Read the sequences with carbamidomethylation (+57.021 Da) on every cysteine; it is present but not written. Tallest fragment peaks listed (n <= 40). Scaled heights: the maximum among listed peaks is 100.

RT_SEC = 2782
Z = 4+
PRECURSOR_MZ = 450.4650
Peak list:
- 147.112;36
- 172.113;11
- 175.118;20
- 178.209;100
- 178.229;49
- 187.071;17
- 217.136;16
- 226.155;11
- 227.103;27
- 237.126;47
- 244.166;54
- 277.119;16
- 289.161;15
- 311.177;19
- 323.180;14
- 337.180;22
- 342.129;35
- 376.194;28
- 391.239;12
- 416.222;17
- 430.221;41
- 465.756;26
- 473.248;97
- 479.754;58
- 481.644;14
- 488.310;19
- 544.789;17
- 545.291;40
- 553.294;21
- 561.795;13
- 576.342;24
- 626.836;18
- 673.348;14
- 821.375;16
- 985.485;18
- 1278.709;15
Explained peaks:
y1: 175.118
y2: 289.161
y3: 376.194
y4: 473.248
y4 2+: 237.126
b7: 985.485
internal PED: 342.129
Match: HSK(gg)LFEEPEDPSNR
How sure: 0.90
Precursor mass error: +1.5 ppm; Neutral mass: 1797.831 Da; Residues whose order the peaks leave open: H1-E7, P8-D10

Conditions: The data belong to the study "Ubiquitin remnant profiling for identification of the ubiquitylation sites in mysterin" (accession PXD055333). Source organism: Homo sapiens. Digestion enzyme: trypsin. Instrument: Orbitrap Fusion Lumos; fragmentation: HCD.